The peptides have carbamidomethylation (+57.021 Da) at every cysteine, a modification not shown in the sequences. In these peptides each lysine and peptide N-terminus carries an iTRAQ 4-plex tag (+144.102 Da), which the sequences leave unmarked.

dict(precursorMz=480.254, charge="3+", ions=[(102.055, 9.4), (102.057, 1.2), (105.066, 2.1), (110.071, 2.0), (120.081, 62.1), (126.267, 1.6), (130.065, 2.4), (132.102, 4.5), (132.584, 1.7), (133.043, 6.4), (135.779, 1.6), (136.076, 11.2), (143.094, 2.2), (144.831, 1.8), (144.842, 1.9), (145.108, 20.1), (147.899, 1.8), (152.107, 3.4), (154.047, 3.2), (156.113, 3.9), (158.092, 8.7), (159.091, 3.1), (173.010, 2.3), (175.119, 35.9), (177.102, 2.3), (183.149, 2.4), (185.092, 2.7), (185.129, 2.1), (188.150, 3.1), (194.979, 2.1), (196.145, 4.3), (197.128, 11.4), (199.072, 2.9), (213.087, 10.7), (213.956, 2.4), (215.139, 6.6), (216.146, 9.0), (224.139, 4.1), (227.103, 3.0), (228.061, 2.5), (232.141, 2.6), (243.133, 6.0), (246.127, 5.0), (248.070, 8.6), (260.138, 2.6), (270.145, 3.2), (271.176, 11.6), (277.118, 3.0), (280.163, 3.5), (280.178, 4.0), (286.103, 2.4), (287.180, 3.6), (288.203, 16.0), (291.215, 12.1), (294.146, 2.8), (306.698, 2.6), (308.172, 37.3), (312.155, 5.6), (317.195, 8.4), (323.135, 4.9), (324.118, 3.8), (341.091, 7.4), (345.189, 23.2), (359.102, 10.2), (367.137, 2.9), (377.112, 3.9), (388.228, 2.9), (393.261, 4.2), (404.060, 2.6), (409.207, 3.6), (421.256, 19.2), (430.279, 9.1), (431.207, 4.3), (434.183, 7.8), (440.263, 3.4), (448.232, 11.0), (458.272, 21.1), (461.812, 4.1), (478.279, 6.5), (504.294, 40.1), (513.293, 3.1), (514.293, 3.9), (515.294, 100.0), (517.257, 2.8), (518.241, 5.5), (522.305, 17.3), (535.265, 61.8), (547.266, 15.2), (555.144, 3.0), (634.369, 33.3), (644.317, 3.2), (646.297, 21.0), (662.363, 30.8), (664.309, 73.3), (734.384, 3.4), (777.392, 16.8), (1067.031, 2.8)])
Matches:
1) AELGFLESCLR [99%]
PTMs: only the fixed ones
Molecular formula: C60[13C]3H103N16[15N]O19S
Explained intensity: 64%
Bond coverage: 10 of 10
Source protein: Geranylgeranyl transferase type-2 subunit alpha (Rabggta, Q9JHK4)
Order not fixed by the main ion series: none
Peak annotations:
102.055	imm. E
120.081	imm. F
133.043	imm. C(cam)
145.108	tag ion
158.092	y1-NH3
175.119	y1
188.150	a1
215.139	int. EL-CO
216.146	b1
243.133	int. EL
248.070	int. SC
271.176	y2-NH3
288.203	y2
317.195	a2
345.189	b2
359.102	int. ESC-H2O
377.112	int. ESC
430.279	a3
431.207	y3-NH3
440.263	b3-H2O
448.232	y3
458.272	b3
515.294	b4
517.257	y4-H2O
518.241	y4-NH3
535.265	y4
634.369	a5
646.297	y5-H2O
662.363	b5
664.309	y5
777.392	y6

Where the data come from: The material is from Mus musculus. The sample: material: sperm; itraq mix: Cmtm4 knockout and wild type. Proteins were digested with trypsin. Spectra from Q Exactive.